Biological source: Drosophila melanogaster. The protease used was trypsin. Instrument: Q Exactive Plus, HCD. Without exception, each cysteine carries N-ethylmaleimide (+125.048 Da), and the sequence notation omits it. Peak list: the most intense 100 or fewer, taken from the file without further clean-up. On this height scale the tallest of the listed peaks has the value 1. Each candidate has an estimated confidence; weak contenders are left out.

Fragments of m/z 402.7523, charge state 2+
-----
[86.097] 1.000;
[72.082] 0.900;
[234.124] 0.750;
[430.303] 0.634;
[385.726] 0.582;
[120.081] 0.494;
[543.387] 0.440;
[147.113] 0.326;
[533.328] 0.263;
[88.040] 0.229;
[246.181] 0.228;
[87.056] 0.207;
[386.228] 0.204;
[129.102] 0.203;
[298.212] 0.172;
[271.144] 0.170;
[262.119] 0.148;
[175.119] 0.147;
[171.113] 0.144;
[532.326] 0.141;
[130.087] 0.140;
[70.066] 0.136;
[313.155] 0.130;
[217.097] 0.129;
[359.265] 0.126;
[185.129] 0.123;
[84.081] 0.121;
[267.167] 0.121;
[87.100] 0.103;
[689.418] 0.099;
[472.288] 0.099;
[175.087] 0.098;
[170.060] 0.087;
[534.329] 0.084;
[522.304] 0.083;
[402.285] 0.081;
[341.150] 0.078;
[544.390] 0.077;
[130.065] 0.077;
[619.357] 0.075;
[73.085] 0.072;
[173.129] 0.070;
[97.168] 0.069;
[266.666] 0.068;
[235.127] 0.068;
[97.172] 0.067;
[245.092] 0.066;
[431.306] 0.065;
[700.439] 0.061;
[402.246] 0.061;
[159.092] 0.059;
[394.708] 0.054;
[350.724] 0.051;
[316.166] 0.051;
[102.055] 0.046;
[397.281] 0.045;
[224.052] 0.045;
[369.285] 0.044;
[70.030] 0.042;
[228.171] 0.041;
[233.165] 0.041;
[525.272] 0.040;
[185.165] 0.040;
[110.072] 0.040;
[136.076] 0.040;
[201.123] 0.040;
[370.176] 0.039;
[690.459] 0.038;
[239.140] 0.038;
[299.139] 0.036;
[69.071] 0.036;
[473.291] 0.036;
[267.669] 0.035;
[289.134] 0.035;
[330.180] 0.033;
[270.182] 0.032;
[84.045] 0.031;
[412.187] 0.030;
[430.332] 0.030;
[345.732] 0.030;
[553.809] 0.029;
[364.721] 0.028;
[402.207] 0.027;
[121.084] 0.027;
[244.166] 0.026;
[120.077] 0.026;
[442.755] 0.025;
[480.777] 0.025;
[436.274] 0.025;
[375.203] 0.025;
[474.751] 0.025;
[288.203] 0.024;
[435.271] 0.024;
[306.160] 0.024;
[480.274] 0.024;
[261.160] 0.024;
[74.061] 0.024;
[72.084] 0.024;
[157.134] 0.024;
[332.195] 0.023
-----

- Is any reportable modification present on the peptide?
  No modifications to list.

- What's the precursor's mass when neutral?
  Neutral mass = 2 × (m/z − 1.00728) = 803.490 Da.

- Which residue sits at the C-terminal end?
  Lysine, written K.

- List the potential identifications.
  NFLALVK (confident, 99%)

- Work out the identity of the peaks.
  147.113 -> y1 | 246.181 -> y2 | 359.265 -> y3 | 430.303 -> y4 | 543.387 -> y5 | 690.459 -> y6 | 345.732 -> y6++ | 262.119 -> b2 | 375.203 -> b3 | 129.102 -> y1-H2O | 130.087 -> y1-NH3 | 228.171 -> y2-H2O | 245.092 -> b2-NH3 | 87.056 -> a1 | 234.124 -> a2 | 157.134 -> LA-CO internal | 185.129 -> LA internal | 233.165 -> FL-CO internal | 261.160 -> FL internal | 298.212 -> LAL internal | 332.195 -> FLA internal | 397.281 -> LALV internal | 72.082 -> V immonium | 84.081 -> K-NH3 immonium | 86.097 -> L/I immonium | 120.081 -> F immonium | 73.085 -> V immonium isotope | 87.100 -> L/I immonium isotope | 121.084 -> F immonium isotope | 235.127 -> a2 isotope | 431.306 -> y4 isotope | 544.390 -> y5 isotope